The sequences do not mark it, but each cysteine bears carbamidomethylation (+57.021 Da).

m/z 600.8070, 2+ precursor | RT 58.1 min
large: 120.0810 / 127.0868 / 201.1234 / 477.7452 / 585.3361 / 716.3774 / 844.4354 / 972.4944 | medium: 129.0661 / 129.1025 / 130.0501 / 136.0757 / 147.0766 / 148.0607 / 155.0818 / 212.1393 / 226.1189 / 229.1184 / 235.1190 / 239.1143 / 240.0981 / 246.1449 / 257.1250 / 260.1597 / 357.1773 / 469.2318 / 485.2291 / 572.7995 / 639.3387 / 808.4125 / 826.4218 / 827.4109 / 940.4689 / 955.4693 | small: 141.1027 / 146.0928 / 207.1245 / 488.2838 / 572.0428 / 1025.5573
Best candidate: DIQQMPRAIE
Chance of being right: 0.99
PTMs: none; Calculated mass: 1199.5969 Da; Precursor error: +2.2 ppm; Share of listed intensity explained: 64%; Bond coverage: 7 of 9; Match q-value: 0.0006; Protein: DDB1- and CUL4-associated factor 7 (LOC113497522, A0A7E5VX35); Residues: 308-317; Precursor neutral mass: 1199.599 Da; Order taken from the database: D1-I2, R7-A8
Assigned peaks: y1 at 148.0607 | y4 at 488.2838 | y5 at 585.3361 | y6 at 716.3774 | y7 at 844.4354 | y8 at 972.4944 | b2 at 229.1184 | b3 at 357.1773 | b8 at 940.4689 | y1-H2O at 130.0501 | y7-H2O at 826.4218 | y7-NH3 at 827.4109 | y8-NH3 at 955.4693 | y8-H2O^2 at 477.7452 | a2 at 201.1234 | int(QQ) at 257.1250

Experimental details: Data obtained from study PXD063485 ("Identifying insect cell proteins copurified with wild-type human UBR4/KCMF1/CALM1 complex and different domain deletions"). Taxonomy: Trichoplusia ni. Recorded for this sample: strain: High Five cells; material: purified recombinant human UBR4/KCMF1/CALM1 complex with copurified insect proteins; extract: HisTrap affinity and size-exclusion purification. Peptides were produced with Asp-N as the protease. MS instrument: Orbitrap Exploris 480 | fragmentation: HCD.